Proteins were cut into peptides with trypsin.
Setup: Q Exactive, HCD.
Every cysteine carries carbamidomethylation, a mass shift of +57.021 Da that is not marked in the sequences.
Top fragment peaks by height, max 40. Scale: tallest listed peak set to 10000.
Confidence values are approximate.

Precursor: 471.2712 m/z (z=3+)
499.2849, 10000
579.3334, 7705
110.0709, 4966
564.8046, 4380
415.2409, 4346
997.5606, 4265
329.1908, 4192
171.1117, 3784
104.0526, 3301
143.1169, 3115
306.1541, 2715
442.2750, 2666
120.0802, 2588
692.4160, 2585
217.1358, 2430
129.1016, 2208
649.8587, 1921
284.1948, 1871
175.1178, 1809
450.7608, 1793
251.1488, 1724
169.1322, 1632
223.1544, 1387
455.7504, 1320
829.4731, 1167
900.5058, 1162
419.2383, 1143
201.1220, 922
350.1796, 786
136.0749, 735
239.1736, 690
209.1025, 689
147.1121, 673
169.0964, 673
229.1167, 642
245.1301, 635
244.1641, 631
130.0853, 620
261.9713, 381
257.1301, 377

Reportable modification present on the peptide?
None to report.

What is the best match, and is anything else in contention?
IGIMPAHIHLPGR
Estimated confidence: almost certain
Close rivals: nothing close

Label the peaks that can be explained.
y_9²⁺ (499.2849), y_5 (579.3334), H immonium (110.0709), y_10²⁺ (564.8046), y_9 (997.5606), y_3 (329.1908), b_2 (171.1117), M immonium (104.0526), a_2 (143.1169), int PAH (306.1541), y_4 (442.2750), y_6 (692.4160), int IM-CO (217.1358), y_12²⁺ (649.8587), b_3 (284.1948), y_1 (175.1178), y_8²⁺ (450.7608), int HI (251.1488), int HI-CO (223.1544), y_7 (829.4731), y_8 (900.5058), int PAHI (419.2383), int AH (209.1025), int PA (169.0964), int IM (245.1301)